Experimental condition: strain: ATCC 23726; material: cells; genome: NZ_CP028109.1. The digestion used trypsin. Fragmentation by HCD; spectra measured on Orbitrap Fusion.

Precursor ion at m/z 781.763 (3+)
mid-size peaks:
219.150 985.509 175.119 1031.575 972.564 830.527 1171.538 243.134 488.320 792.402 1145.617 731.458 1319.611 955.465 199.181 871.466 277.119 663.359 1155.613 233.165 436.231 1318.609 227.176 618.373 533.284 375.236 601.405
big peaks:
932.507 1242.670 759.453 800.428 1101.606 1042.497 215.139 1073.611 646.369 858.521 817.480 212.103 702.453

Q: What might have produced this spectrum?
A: RFQTILVNEPNVDDTISILR
Reliability: 0.99

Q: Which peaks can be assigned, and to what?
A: 175.119 y1 | 199.181 int. IL-CO | 212.103 int. PN | 215.139 int. TI | 227.176 int. IL | 488.320 y4 | 533.284 b4 | 601.405 y5 | 618.373 a5 | 646.369 b5 | 702.453 y6 | 731.458 a6 | 759.453 b6 | 817.480 y7 | 830.527 a7 | 858.521 b7 | 932.507 y8 | 972.564 b8 | 1031.575 y9 | 1073.611 a9 | 1101.606 b9 | 1145.617 y10 | 1242.670 y11
Probable second peptide in the scan: ELFESYENIFNR/2 at m/z 780.87, with 243.134 b2 | 436.231 y3 | 663.359 y5 | 792.402 y6 | 955.465 y7 | 1042.497 y8 | 1171.538 y9 | 1318.609 y10